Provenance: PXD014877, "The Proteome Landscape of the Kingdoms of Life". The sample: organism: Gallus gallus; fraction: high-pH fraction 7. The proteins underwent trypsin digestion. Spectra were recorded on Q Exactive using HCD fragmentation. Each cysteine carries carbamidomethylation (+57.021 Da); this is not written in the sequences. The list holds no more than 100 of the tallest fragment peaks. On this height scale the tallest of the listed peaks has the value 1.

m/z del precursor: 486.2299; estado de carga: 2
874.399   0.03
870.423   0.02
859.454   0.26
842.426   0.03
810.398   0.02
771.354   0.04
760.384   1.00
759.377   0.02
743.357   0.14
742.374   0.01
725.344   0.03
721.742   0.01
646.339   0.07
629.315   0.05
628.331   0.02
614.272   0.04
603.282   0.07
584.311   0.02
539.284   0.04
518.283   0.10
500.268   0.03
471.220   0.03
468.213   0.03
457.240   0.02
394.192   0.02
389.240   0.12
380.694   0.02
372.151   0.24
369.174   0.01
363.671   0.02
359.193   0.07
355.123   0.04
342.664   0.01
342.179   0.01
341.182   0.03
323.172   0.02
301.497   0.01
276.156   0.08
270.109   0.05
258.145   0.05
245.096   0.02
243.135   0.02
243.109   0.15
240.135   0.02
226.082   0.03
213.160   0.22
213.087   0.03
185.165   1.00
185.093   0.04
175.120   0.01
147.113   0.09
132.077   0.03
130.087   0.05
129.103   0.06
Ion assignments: 147.113 [y1], 359.193 [y3], 603.282 [y5], 759.377 [y7], 874.399 [y8], 213.087 [b2], 270.109 [b3], 369.174 [b4], 129.103 [y1-18], 130.087 [y1-17], 341.182 [y3-18], 539.284 [y5-64], 810.398 [y8-64], 185.093 [a2]
Suggested sequence: PDGVPM[Oxidation]PDK
Confidence: 0.90
Calculated mass: 970.4430 Da
Intensity explained: 13%
Bond coverage: 6 of 8
Neutral mass: 970.445 Da
Stretches of unproven order: P5-M6, P7-D8